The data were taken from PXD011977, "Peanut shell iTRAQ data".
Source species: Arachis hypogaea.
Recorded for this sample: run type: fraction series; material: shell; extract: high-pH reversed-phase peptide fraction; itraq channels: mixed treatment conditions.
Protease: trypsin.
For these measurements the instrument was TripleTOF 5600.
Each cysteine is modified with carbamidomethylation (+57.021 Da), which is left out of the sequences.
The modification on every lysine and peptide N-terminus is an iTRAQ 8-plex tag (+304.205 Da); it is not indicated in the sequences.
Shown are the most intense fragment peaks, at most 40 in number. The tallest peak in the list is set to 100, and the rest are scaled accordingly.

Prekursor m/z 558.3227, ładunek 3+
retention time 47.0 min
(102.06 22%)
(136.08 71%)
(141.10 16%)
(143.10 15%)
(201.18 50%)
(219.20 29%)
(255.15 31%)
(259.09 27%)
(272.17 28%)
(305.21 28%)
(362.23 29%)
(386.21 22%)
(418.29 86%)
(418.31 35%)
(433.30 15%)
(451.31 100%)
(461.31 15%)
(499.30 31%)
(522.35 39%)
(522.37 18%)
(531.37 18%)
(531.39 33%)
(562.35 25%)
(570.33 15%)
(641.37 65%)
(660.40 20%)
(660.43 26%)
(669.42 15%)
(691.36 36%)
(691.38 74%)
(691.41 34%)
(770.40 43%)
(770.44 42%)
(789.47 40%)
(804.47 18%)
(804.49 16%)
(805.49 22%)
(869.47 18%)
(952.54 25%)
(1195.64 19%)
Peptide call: GVTELVEAALNPR (prob. 99%)
Elemental formula: C66[13C]7H125N20[15N]O23
Calculated mass: 1671.9462 Da
Precursor error: +0.0 ppm
Intensity explained: 35%
Bond coverage: 10 of 12
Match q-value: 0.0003
Observed mass: 1671.946 Da
Assigned peaks:
(102.06 22%) [immonium E]
(136.08 71%) [none]
(141.10 16%) [none]
(143.10 15%) [none]
(201.18 50%) [none]
(219.20 29%) [none]
(255.15 31%) [y2-NH3]
(259.09 27%) [none]
(272.17 28%) [y2]
(305.21 28%) [none]
(362.23 29%) [b1]
(386.21 22%) [y3]
(418.29 86%) [none]
(418.31 35%) [none]
(433.30 15%) [a2]
(451.31 100%) [none]
(461.31 15%) [none]
(499.30 31%) [y4]
(522.35 39%) [none]
(522.37 18%) [none]
(531.37 18%) [none]
(531.39 33%) [none]
(562.35 25%) [b3]
(570.33 15%) [y5]
(641.37 65%) [y6]
(660.40 20%) [none]
(660.43 26%) [none]
(669.42 15%) [none]
(691.36 36%) [none]
(691.38 74%) [b4]
(691.41 34%) [none]
(770.40 43%) [y7]
(770.44 42%) [none]
(789.47 40%) [none]
(804.47 18%) [b5]
(804.49 16%) [none]
(805.49 22%) [none]
(869.47 18%) [y8]
(952.54 25%) [none]
(1195.64 19%) [y11-NH3]